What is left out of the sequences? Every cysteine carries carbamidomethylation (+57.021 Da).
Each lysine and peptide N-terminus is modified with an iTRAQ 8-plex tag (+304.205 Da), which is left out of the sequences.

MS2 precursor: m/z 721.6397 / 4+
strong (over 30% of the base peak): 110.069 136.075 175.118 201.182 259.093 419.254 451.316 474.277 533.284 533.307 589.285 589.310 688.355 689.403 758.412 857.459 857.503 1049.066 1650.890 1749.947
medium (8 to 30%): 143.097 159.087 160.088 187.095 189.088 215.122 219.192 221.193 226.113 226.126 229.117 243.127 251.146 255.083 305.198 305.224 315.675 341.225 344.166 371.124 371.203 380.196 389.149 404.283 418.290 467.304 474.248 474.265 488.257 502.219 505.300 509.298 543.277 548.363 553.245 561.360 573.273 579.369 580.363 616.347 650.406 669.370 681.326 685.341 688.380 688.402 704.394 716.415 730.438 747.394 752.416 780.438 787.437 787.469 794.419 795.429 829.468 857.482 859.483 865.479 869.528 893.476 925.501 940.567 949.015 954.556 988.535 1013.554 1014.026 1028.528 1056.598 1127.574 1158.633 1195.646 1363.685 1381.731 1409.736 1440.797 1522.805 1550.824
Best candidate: NNPQVLGMNHIQVFEAVVN[Deamidated]ELGR
Probability: 98%
Alternatives: n/a
Mods: deamidation on N19
Molecular formula: C119[13C]7H203N36[15N]O38S
Theoretical neutral mass: 2882.5016 Da
Precursor mass error: +9.7 ppm
Protein: Glycoside hydrolase family 5 domain-containing protein (Ahy_A02g005385, A0A445E6U9)
Position in protein: 121-143
Taxon: Arachis hypogaea
Fragment assignments: 589.285 is y5+ | 533.307 is b2+ | 688.355 is y6+ | 1749.947 is b13+ | 758.412 is b4+ | 419.254 is b1+ | 1650.890 is b12+ | 175.118 is y1+ | 110.069 is immonium H | 1049.066 is b16++ | 787.437 is y7+ | 1014.026 is y18++ | 857.482 is b5+ | 1522.805 is b11+ | 949.015 is b14++ | 1409.736 is b10+ | 474.265 is y4+ | 1381.731 is a10+ | 505.300 is a2+ | 1158.633 is b8+ | 1127.574 is y20++

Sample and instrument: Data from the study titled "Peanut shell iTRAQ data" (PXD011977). The sample comes from Arachis hypogaea. Protein cleavage by trypsin. Acquisition was done on TripleTOF 5600.